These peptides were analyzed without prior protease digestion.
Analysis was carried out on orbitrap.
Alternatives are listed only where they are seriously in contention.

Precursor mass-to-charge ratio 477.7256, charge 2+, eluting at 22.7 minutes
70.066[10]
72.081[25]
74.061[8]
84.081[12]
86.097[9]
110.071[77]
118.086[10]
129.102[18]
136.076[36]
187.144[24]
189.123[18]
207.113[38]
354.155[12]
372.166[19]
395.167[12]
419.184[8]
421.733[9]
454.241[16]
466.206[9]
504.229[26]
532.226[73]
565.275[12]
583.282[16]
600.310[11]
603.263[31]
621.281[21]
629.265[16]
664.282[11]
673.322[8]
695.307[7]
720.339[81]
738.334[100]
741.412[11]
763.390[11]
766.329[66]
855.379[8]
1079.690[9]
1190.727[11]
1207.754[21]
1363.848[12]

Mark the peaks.
- 118.09: y1
- 189.12: y2
- 454.24: y5
- 583.28: y6
- 720.34: y7
- 372.17: b3
- 629.27: b6
- 766.33: b7
- 419.18: b8^2
- 565.28: y6-H2O
- 354.16: b3-H2O
- 207.11: a2
- 738.33: a7
- 395.17: HEAG internal
- 72.08: immonium V
- 110.07: immonium H
- 136.08: immonium Y

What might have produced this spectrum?
AYHEAGHAV (prob. 99%)